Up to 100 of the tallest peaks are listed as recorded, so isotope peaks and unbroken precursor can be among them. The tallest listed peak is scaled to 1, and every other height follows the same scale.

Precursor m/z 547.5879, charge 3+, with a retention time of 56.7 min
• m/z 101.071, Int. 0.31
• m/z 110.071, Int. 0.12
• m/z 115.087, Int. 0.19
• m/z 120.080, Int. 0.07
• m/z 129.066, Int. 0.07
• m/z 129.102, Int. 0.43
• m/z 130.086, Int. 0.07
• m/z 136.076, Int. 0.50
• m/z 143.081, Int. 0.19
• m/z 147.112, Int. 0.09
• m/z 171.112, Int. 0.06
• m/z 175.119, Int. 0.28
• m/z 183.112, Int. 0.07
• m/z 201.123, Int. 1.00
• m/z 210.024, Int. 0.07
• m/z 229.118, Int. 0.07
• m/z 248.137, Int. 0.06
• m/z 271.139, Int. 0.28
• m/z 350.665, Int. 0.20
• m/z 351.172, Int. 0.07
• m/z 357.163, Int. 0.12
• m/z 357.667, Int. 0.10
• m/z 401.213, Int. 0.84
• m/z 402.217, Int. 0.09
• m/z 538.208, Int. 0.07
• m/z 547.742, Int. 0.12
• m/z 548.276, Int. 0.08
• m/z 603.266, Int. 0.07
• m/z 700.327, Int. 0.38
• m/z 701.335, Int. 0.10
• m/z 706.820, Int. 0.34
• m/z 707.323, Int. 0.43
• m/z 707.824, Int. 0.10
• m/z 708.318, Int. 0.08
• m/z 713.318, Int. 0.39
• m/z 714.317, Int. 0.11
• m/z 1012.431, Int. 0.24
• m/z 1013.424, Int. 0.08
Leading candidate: DLPNRTEDPSDPER
Match probability: 90%
Modifications: none | Elemental formula: C66H105N21O28 | Theoretical neutral mass: 1639.7438 Da | Backbone bonds with an ion: 5 of 13 | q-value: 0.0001 | From protein: Ryanodine receptor 2 (Ryr2, E9Q401) | Residues: 3532-3545 | Taxon: Mus musculus | Measured neutral mass: 1639.742 Da
Fragment matches:
175.119 y1+
401.213 y3+
603.266 y5+
700.327 y6+
350.665 y6++
706.820 y12++
229.118 b2+
201.123 a2+
713.318 internal-PNRTED
402.217 y3+ M+1
701.335 y6+ M+1
707.323 y12++ M+1
707.824 y12++ M+2
714.317 internal-PNRTED M+1

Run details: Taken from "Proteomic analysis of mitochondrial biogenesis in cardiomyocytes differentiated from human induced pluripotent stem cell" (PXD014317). Species listed for the study: Homo sapiens and Mus musculus. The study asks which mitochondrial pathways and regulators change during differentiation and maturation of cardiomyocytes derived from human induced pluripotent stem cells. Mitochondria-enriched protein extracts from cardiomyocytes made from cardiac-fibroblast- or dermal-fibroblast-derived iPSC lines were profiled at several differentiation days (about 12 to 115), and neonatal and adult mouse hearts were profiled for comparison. Digestion enzyme: trypsin. The mass spectrometer was Q Exactive.